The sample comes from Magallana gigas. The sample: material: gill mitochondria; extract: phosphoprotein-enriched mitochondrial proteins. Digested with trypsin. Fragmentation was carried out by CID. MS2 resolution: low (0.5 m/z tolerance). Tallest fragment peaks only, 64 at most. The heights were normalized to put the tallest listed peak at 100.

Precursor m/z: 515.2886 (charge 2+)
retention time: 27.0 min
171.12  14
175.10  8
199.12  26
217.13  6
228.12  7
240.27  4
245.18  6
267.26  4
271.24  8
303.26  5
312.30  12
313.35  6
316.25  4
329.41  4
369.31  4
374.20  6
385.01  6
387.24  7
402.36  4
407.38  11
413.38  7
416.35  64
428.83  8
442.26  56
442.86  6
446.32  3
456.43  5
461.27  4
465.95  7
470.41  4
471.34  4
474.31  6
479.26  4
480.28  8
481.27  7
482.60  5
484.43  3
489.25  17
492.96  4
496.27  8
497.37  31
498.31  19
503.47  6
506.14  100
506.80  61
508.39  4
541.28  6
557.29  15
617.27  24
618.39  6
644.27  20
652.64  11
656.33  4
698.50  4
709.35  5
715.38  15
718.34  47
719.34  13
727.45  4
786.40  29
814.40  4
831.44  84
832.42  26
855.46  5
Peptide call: VVLTQDAQR (secure, 99%)
Modifications: none; Chemical formula: C43H76N14O15; Calculated mass: 1028.5615 Da; Precursor mass error: +1.2 ppm; Explained intensity: 54%; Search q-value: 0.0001; Species: Magallana gigas; Observed mass: 1028.563 Da; Residues whose order the peaks leave open: none
Ions assigned: 171.12 = a2+, 175.10 = y1+, 199.12 = b2+, 303.26 = y2+, 312.30 = b3+, 374.20 = y3+, 407.38 = y7-H2O++, 413.38 = b4+, 416.35 = y7++, 489.25 = y4+, 506.14 = precursor-H2O++, 541.28 = b5+, 617.27 = y5+, 618.39 = y5+ iso1, 656.33 = b6+, 709.35 = b7-H2O+, 718.34 = y6+, 719.34 = y6+ iso1, 727.45 = b7+, 814.40 = y7-NH3+, 831.44 = y7+, 832.42 = y7+ iso1, 855.46 = b8+